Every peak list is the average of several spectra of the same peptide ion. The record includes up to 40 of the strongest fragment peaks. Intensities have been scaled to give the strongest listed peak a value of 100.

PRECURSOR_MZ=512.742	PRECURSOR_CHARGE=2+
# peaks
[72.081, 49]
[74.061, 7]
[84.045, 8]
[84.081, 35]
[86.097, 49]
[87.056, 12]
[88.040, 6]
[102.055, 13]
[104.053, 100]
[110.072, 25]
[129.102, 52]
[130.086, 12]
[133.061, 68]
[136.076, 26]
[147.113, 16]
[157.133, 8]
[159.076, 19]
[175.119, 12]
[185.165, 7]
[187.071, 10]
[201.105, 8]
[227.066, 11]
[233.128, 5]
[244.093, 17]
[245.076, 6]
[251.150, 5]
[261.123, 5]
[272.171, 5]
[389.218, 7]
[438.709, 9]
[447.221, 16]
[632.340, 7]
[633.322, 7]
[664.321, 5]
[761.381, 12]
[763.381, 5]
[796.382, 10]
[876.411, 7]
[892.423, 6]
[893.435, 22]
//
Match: MPYKGSVEN
Probability correct: 99%
Runners-up: none found
Formula: C44H69N11O15S
Theoretical neutral mass: 1023.4695 Da
Bonds covered: 5 of 8
Source protein: Outer membrane protein A (ompA, P0A910)
Interpreted peaks:
133.061: y1
633.322: y6
796.382: y7
893.435: y8
447.221: y8(2+)
763.381: b7
892.423: b8
244.093: y2-H2O
245.076: y2-NH3
876.411: y8-NH3
438.709: y8-NH3(2+)
201.105: a2
233.128: int PY-CO
261.123: int PY
389.218: int PYK
632.340: int PYKGSV
72.081: imm. V
84.045: imm. E-H2O
84.081: imm. K-NH3
87.056: imm. N
102.055: imm. E
104.053: imm. M
136.076: imm. Y

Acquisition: The sample originates from Escherichia coli. Note that fragmentation was by HCD.